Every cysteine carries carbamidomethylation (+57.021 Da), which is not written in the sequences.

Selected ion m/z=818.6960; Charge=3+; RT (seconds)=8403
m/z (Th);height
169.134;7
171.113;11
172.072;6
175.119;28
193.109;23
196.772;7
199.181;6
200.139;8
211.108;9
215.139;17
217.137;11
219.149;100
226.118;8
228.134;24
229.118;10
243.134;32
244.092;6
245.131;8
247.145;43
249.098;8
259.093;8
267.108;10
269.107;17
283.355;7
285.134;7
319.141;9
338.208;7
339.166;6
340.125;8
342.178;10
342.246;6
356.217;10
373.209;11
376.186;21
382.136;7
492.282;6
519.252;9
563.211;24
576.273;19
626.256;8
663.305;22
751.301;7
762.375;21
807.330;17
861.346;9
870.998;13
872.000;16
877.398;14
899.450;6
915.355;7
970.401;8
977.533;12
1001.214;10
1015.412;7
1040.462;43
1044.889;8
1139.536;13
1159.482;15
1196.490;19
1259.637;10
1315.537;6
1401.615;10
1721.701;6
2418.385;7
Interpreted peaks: 219.149 (a2), 247.145 (b2), 338.208 (int ELL-18), 340.125 (int SDH), 356.217 (int ELL), 376.186 (b3), 382.136 (int HDE), 563.211 (y4), 626.256 (int PFHDE), 807.330 (y6), 861.346 (y13^2), 970.401 (y7), 1196.490 (y9), 1315.537 (y10-18), 1721.701 (y13)
Rank 1: FVELLMWSDHPEYPFHDEY (prob. 0.85)
Elemental formula: C117H152N24O33S; Theoretical neutral mass: 2453.0674 Da; Error: -0.5 ppm; Observed mass: 2453.066 Da

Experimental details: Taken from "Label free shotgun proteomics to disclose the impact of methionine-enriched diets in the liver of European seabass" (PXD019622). The specimen is from Dicentrarchus labrax. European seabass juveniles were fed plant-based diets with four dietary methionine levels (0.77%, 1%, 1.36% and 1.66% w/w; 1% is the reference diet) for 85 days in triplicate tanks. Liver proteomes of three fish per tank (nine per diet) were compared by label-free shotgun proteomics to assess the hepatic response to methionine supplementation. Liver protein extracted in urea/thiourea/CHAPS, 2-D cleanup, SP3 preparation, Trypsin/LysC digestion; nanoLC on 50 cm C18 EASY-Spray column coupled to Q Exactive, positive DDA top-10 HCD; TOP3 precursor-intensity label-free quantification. The sample: material: liver; time: 85 days of feeding. Proteolytic enzyme: trypsin. Instrument for these spectra: Q Exactive.